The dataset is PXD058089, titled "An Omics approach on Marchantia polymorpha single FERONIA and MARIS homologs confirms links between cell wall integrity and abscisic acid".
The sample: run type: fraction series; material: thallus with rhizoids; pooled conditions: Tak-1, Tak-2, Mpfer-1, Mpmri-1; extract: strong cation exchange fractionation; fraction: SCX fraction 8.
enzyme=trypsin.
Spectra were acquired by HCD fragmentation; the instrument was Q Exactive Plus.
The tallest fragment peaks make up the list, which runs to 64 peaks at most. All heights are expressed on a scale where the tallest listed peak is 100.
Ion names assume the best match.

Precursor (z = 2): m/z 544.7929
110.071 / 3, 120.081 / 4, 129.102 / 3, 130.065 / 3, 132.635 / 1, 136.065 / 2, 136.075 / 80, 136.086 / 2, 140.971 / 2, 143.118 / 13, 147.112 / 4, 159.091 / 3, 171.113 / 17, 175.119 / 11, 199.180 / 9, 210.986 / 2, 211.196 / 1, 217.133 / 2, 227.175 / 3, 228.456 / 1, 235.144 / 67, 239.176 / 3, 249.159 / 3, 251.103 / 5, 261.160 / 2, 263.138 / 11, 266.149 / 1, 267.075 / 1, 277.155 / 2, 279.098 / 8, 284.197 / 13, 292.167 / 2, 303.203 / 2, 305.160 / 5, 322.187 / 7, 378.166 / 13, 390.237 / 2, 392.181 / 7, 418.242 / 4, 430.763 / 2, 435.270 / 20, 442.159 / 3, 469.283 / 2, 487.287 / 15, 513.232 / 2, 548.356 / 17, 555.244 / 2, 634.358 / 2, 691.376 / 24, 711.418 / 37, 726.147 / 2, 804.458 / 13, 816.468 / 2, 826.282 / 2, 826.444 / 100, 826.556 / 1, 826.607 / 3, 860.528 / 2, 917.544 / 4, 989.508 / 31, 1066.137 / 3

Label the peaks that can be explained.
y(1) +R = 175.12 | y(2) +F = 322.19 | y(3) +I = 435.27 | y(4) +I = 548.36 | y(5) +Y = 711.42 | y(6) +D = 826.44 | y(7) +Y = 989.51 | b(2) +VY = 263.14 | b(3) +D = 378.17 | y(2)-NH3 = 305.16 | y(3)-NH3 = 418.24 | a(2) = 235.14 | int II-CO = 199.18 | int II = 227.18 | int YI-CO = 249.16 | int YD-CO = 251.10 | int IF = 261.16 | int YI = 277.16 | int YD = 279.10 | int DYI = 392.18 | int YDY = 442.16 | int YDYI = 555.24 | imm. F = 120.08 | imm. Y = 136.08

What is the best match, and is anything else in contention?
VYDYIIFR
Match probability: 0.99
Probably mixed in: VALIGFPSVGK/2 at m/z 544.33, with y(1) = 147.11 | b(2) = 171.11 | b(3) = 284.20 | y(3) = 303.20 | y(4) = 390.24 | y(5) = 487.29 | y(6) = 634.36 | y(7) = 691.38 | y(8) = 804.46 | y(9) = 917.54